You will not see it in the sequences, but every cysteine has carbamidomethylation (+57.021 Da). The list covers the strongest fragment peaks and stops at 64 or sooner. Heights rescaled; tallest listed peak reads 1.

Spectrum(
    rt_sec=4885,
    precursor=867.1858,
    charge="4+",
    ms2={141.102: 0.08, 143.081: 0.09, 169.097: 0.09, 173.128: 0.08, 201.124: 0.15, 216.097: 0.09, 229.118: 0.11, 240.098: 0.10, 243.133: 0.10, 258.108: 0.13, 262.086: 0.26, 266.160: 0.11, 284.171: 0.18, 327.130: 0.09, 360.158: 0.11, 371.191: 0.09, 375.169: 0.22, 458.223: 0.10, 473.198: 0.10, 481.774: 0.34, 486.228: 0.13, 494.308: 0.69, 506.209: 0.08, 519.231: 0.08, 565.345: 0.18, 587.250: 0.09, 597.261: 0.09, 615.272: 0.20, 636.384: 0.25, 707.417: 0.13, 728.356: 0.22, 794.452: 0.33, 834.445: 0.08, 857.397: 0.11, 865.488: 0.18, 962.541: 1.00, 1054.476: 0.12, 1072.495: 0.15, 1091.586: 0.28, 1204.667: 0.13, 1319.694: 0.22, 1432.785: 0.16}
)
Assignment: AASQQEIEQSIETLNM[+15.9949]LMLDLEPASAAAPLHK
Certainty: about even
Could also be: AASQQEIEQSIETLNMLM[+15.9949]LDLEPASAAAPLHK (about even)
The fragments leave the site open.
From protein: Tensin-1 (TNS1, Q9HBL0)
Protein's organism: Homo sapiens
Annotated peaks, assuming the first: int(PA-CO) = 141.102; b2+ = 143.081; int(PA) = 169.097; int(SI-CO) = 173.128; int(SI) = 201.124; int(SQ) = 216.097; int(LD) = 229.118; int(QE-H2O) = 240.098; int(EI) = 243.133; int(QE) = 258.108; int(NM[+15.9949]) = 262.086; y2-H2O+ = 266.160; y2+ = 284.171; int(MLD) = 360.158; int(QEI) = 371.191; int(LNM[+15.9949]) = 375.169; int(IEQS) = 458.223; int(SQQE) = 473.198; y10++ = 481.774; b5+ = 486.228; y4+ = 494.308; int(NM[+15.9949]LM) = 506.209; y5+ = 565.345; b6-H2O+ = 597.261; b6+ = 615.272; y6+ = 636.384; y7+ = 707.417; b7+ = 728.356; y8+ = 794.452; b8+ = 857.397; y9+ = 865.488; y10+ = 962.541; b10-H2O+ = 1054.476; b10+ = 1072.495; y11+ = 1091.586; y12+ = 1204.667; y13+ = 1319.694; y14+ = 1432.785

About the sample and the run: Biological source: Homo sapiens. Sample details: clinical group: histologically normal; time: adult; material: colon; extract: basic reversed-phase peptide fractionation; method: basic reversed-phase fractionation, LTQ Orbitrap Elite; fraction: 22. Digest: trypsin. Precursor fragmentation: HCD.